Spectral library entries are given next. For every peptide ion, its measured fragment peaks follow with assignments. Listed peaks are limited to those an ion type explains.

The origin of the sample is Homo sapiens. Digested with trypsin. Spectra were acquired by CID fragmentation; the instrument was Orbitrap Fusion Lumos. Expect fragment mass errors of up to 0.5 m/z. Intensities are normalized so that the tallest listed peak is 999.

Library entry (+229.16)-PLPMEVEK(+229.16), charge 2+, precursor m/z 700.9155
376.3|154 = y1+
412.3|293 = a2+
440.4|453 = b2+
505.4|81 = y2+
604.5|156 = y3+
668.6|61 = b4+
692.0|88 = precursor-H2O++
733.6|56 = y4+
769.5|26 = a5+
797.6|146 = b5+
864.6|36 = y5+
896.6|57 = b6+
961.6|999 = y6+
962.6|65 = y6+ isotope
1025.7|141 = b7+
1026.6|12 = b7+ isotope
1074.7|56 = y7+
Estimated probability: 99%

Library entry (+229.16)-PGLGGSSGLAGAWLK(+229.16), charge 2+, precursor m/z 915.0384
376.3|781 = y1+
384.3|208 = b2+
469.3|255 = a3+
489.5|538 = y2+
497.4|348 = b3+
554.3|172 = b4+
611.3|141 = b5+
675.5|543 = y3+
698.5|279 = b6+
746.6|194 = y4+
785.6|259 = b7+ or y5-H2O+
803.6|683 = y5+
842.6|260 = b8+
874.6|680 = y6+
906.0|572 = precursor-H2O++
955.6|418 = b9+
987.6|130 = y7+
1026.7|677 = b10+
1044.8|330 = y8+
1083.7|274 = b11+
1131.7|279 = y9+
1154.8|773 = b12+
1218.8|157 = y10+
1275.8|389 = y11+
1312.7|130 = a13+
1332.8|846 = y12+
1340.8|582 = b13+
1445.9|245 = y13+
1453.9|999 = b14+
1502.9|256 = y14+
Estimated probability: 99%